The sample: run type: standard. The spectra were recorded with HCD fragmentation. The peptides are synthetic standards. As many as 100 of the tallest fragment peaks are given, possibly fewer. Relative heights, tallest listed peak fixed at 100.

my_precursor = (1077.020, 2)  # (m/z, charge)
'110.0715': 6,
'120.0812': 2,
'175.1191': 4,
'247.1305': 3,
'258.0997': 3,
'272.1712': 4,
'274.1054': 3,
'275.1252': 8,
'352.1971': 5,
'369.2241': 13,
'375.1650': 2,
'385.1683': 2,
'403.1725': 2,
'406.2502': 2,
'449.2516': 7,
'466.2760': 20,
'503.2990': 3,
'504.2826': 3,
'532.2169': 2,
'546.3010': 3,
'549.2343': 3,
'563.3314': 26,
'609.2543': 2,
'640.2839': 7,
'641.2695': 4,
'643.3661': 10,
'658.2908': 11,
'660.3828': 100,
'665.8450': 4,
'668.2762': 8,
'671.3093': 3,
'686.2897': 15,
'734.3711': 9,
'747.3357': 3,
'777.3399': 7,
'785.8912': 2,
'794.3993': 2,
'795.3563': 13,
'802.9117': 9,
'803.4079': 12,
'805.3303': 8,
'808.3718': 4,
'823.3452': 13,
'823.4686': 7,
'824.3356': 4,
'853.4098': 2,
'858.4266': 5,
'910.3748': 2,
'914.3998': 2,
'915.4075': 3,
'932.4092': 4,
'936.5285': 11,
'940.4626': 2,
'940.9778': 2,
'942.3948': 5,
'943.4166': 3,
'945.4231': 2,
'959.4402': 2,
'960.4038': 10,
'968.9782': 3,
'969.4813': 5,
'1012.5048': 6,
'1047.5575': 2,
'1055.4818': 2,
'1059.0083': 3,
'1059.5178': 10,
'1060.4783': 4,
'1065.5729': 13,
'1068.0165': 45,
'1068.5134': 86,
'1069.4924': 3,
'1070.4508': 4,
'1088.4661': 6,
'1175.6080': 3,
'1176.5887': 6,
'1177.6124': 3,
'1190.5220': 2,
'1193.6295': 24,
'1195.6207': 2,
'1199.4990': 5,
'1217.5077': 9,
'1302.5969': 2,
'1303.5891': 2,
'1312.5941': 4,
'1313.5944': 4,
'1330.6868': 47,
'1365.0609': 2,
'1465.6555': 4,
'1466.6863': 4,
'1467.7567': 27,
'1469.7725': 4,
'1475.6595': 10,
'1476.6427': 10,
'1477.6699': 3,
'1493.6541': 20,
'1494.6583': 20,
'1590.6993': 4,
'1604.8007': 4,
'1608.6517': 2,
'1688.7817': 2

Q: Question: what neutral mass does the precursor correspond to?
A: Taking the proton mass 1.00728 off the m/z and then multiplying by 2 gives 2152.025 Da.

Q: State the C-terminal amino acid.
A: It is arginine (R).

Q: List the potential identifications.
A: ESGFQHHHQELYPPPPPR
How sure: confident

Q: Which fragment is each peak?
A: [(110.0715, "Imm-H"), (120.0812, "Imm-F"), (175.1191, "y1"), (247.1305, "int(HH-CO)"), (272.1712, "y2"), (274.1054, "b3"), (275.1252, "int(HH)"), (352.1971, "y3-NH3"), (369.2241, "y3"), (449.2516, "y4-NH3"), (466.2760, "y4"), (546.3010, "y5-NH3"), (549.2343, "b5"), (563.3314, "y5"), (609.2543, "b10(2+)"), (643.3661, "y6-NH3"), (658.2908, "a6"), (660.3828, "y6"), (665.8450, "y11(2+)"), (668.2762, "b6-H2O"), (686.2897, "b6"), (734.3711, "y12(2+)"), (747.3357, "b12(2+)"), (794.3993, "y13-NH3(2+)"), (795.3563, "a7"), (802.9117, "y13(2+)"), (803.4079, "y13(2+) isotope"), (805.3303, "b7-H2O"), (823.3452, "b7"), (858.4266, "y14-NH3(2+)"), (932.4092, "a8"), (936.5285, "y8"), (940.4626, "y15(2+)"), (942.3948, "b8-H2O"), (960.4038, "b8"), (968.9782, "y16(2+)"), (969.4813, "y16(2+) isotope"), (1012.5048, "y17(2+)"), (1047.5575, "y9-H2O"), (1065.5729, "y9"), (1068.0165, "precursor-H2O(2+)"), (1068.5134, "precursor-NH3(2+)"), (1070.4508, "b9-H2O"), (1088.4661, "b9"), (1175.6080, "y10-H2O"), (1176.5887, "y10-NH3"), (1193.6295, "y10"), (1199.4990, "b10-H2O"), (1217.5077, "b10"), (1312.5941, "b11-H2O"), (1313.5944, "b11-H2O isotope"), (1330.6868, "y11"), (1465.6555, "a12"), (1467.7567, "y12"), (1475.6595, "b12-H2O"), (1476.6427, "b12-NH3"), (1493.6541, "b12"), (1494.6583, "b12 isotope"), (1590.6993, "b13"), (1604.8007, "y13")]

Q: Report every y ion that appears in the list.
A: y1, y2, y3, y4, y5, y6, y8, y9, y10, y11, y12, y13, y15, y16 and y17.

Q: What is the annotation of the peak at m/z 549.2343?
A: It is b5 at m/z 549.2343: the first 5 residues (ESGFQ), charge 1+.

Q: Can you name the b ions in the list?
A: b3, b5, b6, b7, b8, b9, b10, b12 and b13.

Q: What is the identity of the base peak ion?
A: At m/z 660.3828 the ion is y6, which denotes the last 6 residues (PPPPPR), charge 1+.